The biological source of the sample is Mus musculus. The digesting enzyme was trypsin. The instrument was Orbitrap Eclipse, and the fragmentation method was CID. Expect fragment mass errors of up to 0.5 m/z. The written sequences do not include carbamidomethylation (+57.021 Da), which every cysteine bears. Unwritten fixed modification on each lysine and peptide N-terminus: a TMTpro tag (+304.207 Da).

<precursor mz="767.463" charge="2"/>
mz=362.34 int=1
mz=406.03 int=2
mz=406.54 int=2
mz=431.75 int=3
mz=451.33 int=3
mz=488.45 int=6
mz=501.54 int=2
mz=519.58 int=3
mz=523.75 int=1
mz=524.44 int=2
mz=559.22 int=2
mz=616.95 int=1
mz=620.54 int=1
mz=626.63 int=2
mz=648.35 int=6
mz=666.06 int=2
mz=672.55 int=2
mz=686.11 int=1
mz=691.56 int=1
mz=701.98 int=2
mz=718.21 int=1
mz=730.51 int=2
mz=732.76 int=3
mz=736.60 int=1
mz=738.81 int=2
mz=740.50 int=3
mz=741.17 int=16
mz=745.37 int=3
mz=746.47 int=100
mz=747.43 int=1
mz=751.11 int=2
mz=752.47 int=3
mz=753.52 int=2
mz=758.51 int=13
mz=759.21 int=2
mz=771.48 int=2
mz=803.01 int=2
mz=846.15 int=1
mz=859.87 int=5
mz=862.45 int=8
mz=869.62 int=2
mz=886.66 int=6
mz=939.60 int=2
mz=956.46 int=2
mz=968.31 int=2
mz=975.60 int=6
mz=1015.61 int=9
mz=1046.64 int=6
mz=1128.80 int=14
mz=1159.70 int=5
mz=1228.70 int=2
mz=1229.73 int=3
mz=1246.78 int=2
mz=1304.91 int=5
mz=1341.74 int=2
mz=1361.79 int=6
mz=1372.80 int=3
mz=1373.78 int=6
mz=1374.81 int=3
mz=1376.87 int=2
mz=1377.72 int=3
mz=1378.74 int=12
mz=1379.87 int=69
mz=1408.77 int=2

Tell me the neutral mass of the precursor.
A neutral mass of 1532.911 Da follows from (m/z − 1.00728) × 2.

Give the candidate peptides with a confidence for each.
TLEDVLALSLR
Confidence: firm

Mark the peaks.
y10: 1128.80
prec-H2O++: 758.51
y9: 1015.61
b5: 862.45
b6: 975.60
b7: 1046.64
b3: 648.35
y8: 886.66
y4: 488.45
b8: 1159.70
b4-H2O: 745.37
b10-H2O: 1341.74
b2-H2O: 501.54
y8-NH3: 869.62

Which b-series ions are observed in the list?
b3, b5, b6, b7 and b8.

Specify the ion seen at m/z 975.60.
That peak, m/z 975.60, is b6: the first 6 residues (TLEDVL), charge 1+.

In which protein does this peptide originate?
Laminin subunit alpha-1 (Lama1, P19137), residues 2032 to 2042.

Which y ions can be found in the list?
y4, y8, y9 and y10.